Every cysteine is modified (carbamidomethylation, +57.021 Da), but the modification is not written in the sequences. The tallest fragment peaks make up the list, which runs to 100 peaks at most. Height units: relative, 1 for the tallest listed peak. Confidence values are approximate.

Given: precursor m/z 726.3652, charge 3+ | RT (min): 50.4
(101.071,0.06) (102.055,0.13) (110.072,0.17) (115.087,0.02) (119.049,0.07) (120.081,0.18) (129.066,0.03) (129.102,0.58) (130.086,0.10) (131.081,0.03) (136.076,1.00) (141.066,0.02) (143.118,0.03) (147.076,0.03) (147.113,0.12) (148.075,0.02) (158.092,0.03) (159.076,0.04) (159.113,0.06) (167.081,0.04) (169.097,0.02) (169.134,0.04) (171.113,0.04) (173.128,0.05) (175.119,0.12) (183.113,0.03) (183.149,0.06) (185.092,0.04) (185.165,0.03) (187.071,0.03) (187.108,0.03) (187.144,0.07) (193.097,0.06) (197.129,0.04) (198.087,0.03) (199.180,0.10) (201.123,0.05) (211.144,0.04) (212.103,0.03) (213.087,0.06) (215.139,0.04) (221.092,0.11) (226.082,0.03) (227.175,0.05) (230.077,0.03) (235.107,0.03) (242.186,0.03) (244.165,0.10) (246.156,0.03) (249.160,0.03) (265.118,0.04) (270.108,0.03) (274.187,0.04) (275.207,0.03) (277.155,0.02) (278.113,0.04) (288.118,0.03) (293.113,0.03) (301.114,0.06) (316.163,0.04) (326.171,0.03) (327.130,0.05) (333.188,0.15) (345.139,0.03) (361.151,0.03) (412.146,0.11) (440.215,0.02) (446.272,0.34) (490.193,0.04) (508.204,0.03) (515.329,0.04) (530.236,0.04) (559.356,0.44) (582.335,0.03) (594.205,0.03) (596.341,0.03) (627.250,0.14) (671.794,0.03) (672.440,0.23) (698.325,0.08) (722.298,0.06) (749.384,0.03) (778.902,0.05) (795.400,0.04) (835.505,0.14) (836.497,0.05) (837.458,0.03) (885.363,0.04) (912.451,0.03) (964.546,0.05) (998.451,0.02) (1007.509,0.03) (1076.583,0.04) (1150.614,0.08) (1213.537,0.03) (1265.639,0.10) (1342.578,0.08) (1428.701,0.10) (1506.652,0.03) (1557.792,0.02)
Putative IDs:
1. YGGTEIKYN(+0.98)GEEYLILSAR - 0.99
Elemental formula: C98H149N23O33 | Calculated monoisotopic mass: 2176.0688 Da | Bond coverage: 16 of 18 | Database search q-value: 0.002 | Protein match: Co-chaperonin GroES (groES, P9WPE5) | Neutral mass: 2176.074 Da
Marked peaks: {"Imm-E": 102.055, "internal-GT-CO": 131.081, "Imm-Y": 136.076, "internal-GT-H2O": 141.066, "y1-NH3": 158.092, "internal-GT": 159.076, "internal-LS-CO": 173.128, "y1": 175.119, "internal-LS-H2O": 183.113, "internal-GE": 187.071, "a2": 193.097, "internal-LI-CO": 199.180, "internal-LS": 201.123, "b2": 221.092, "internal-LI": 227.175, "internal-IK": 242.186, "y2": 246.156, "internal-YL-CO": 249.160, "internal-EY-CO": 265.118, "internal-GTE-H2O": 270.108, "internal-YL": 277.155, "b3": 278.113, "internal-GTE": 288.118, "internal-EY": 293.113, "y3-NH3": 316.163, "y3": 333.188, "internal-GGTE": 345.139, "b4-H2O": 361.151, "y4": 446.272, "b5-H2O": 490.193, "b5": 508.204, "y5": 559.356, "b12^2+": 671.794, "y6": 672.440, "b7": 749.384, "y13^2+": 778.902, "y7": 835.505, "b8": 912.451, "y8": 964.546, "y18^2+": 1007.509, "y10": 1150.614, "b11": 1213.537, "y11": 1265.639, "b12": 1342.578, "y12": 1428.701}

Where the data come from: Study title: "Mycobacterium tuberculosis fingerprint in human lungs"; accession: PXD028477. The study's record names Homo sapiens and Mycobacterium tuberculosis H37Rv. Digestion was done with trypsin. Which instrument? Q Exactive HF-X.